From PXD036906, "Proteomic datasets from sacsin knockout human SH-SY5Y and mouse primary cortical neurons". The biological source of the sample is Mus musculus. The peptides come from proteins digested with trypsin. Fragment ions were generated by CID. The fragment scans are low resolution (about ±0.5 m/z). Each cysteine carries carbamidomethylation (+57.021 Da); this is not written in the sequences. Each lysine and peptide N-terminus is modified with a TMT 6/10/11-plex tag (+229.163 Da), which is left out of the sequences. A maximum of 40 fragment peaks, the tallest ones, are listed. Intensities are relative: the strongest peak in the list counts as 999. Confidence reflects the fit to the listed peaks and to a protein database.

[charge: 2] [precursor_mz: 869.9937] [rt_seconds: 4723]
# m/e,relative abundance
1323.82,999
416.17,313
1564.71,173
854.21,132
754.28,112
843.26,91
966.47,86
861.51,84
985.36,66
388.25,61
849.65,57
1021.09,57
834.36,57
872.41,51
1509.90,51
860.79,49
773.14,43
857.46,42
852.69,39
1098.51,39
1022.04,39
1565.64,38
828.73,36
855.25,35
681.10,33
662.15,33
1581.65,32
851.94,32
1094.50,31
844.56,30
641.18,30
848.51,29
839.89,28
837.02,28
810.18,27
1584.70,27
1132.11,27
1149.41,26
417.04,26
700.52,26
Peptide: WPQLIVQQNLDR
Reliability: firm, 99%
Also possible: none in contention
Modifications: only the fixed ones
Chemical formula: C76[13C]4H128N21[15N]O21
Precursor error: -0.0 ppm
Bonds covered: 7 of 11
Species: Mus musculus
Annotated peaks:
y11	1323.82
b1	416.17
b11	1564.71
y7-H2O	854.21
b4	754.28
b6	966.47
y8	985.36
a1	388.25
y7	872.41
p-H2O^2	860.79
y6	773.14
y9	1098.51
b11 isotope	1565.64
b7	1094.50
b3	641.18
b1 isotope	417.04